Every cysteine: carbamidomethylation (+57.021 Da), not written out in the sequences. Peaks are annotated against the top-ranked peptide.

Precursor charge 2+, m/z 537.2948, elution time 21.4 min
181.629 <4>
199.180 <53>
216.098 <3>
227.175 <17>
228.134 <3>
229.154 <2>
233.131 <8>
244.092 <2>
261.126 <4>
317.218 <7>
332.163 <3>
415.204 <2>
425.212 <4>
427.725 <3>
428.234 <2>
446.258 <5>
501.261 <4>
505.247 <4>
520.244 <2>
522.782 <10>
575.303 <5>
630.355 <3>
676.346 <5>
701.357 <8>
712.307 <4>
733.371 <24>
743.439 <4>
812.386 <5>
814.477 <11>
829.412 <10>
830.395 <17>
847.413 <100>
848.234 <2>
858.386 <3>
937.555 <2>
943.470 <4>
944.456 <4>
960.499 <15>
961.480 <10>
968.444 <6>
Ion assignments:
m/z 847.413: y8+
m/z 199.180: a2+
m/z 733.371: y7+
m/z 227.175: b2+
m/z 830.395: y8-NH3+
m/z 960.499: y9+
m/z 317.218: y3+
m/z 676.346: y6+
m/z 446.258: y4+
m/z 575.303: y5+
m/z 943.470: y9-NH3+
m/z 228.134: internal LN
m/z 415.204: y8-H2O++
Putative IDs:
1) LLNGTEEGLK, 99%
Molecular formula: C46H80N12O17 | Theoretical neutral mass: 1072.5764 Da | Bond coverage: 7 of 9 | Protein match: Endoplasmic reticulum transmembrane helix translocase (SPF1, P39986) | Species: Saccharomyces cerevisiae | Specificity: one end was not made by the enzyme | Residues whose order the peaks leave open: G8-K10

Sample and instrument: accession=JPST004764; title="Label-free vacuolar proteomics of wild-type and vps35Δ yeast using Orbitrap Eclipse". The sample originates from Saccharomyces cerevisiae. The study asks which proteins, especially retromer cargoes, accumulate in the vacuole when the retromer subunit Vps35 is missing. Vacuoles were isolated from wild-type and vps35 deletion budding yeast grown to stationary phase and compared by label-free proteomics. The protein sample was treated with trypsin for digestion. Instrument = Orbitrap Eclipse; fragmentation = HCD.